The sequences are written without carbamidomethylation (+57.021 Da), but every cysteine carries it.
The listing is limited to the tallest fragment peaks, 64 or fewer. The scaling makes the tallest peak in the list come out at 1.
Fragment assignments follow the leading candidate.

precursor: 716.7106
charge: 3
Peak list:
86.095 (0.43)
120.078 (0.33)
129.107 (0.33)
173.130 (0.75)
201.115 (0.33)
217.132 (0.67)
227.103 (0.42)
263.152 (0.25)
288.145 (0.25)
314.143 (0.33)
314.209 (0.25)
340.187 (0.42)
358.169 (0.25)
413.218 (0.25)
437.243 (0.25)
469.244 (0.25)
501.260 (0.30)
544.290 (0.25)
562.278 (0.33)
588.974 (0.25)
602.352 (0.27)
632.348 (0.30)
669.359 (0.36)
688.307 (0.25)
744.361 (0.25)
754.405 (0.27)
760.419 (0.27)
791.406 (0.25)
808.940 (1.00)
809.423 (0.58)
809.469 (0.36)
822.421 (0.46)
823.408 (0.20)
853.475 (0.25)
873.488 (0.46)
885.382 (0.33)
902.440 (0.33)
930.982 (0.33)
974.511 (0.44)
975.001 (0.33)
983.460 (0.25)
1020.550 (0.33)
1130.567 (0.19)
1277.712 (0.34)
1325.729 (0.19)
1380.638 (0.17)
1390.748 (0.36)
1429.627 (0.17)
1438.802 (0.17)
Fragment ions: 760.419 y6, 1390.748 y11, 930.982 y15²⁺, 86.095 imm. L/I, 120.078 imm. F
Possible identities:
1. SISPFPELEQFLQDTIKR | 0.90
Modified residues: none
Intensity explained: 11%
Bonds covered: 3 of 17
Observed mass: 2147.110 Da
Residues whose order the peaks leave open: S1-S3, P4-E7, L8-L12, Q13-R18

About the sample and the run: The sample comes from Homo sapiens. Deep proteome profiling of a human induced pluripotent stem cell line by single-shot LC-MS/MS on a two-meter monolithic silica C18 capillary column without prefractionation. there are no experimental groups. Conditions of this sample: strain: 414C2 induced pluripotent stem cell line; material: cells. Protein cleavage by trypsin. For these measurements the instrument was TripleTOF 5600.